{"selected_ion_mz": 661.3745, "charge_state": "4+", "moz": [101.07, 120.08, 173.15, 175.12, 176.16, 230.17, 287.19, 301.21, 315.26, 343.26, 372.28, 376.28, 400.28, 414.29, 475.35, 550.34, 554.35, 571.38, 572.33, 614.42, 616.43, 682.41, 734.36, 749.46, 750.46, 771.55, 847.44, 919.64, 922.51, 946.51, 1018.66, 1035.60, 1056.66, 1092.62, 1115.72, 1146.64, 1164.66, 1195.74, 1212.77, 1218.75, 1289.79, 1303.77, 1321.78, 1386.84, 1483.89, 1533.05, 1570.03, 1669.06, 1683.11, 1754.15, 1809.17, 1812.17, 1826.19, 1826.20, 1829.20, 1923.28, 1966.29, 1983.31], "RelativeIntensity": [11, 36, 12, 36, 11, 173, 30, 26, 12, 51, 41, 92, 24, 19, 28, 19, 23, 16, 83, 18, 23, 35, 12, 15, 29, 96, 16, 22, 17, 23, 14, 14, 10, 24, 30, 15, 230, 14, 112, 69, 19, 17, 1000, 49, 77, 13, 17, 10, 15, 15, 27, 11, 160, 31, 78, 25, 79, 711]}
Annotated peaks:
imm. Q 101.07
imm. F 120.08
intact tag 230.17
a1 315.26
b1 343.26
y1 376.28
y2 475.35
b3 554.35
b4 682.41
y4 919.64
y7 1218.75
y8 1289.79
y9 1386.84
y10 1483.89
Hits:
- [TMT6plex]-IPNQFQSDPPAPSDK[TMT6plex]SVK[TMT6plex], probability 90%
Modified residues: a TMT 6/10/11-plex tag on the N-terminus, a TMT 6/10/11-plex tag on K15 and a TMT 6/10/11-plex tag on K18; Chemical formula: C110[13C]12H195N26[15N]3O35; Monoisotopic mass: 2641.4684 Da; Precursor mass error: +0.2 ppm; Cleavages seen: 10 of 17; Protein's organism: Homo sapiens; Stretches of unproven order: P2-N3, F5-D8, P12-D14, K15-S16

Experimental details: Organism: Homo sapiens. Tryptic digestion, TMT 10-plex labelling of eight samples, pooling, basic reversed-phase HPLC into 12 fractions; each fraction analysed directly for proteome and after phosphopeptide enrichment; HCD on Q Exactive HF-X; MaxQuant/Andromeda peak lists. Proteolysis was carried out with trypsin. What were the spectra measured on? Q Exactive HF-X. Note that fragments of known charge are reported as if singly charged.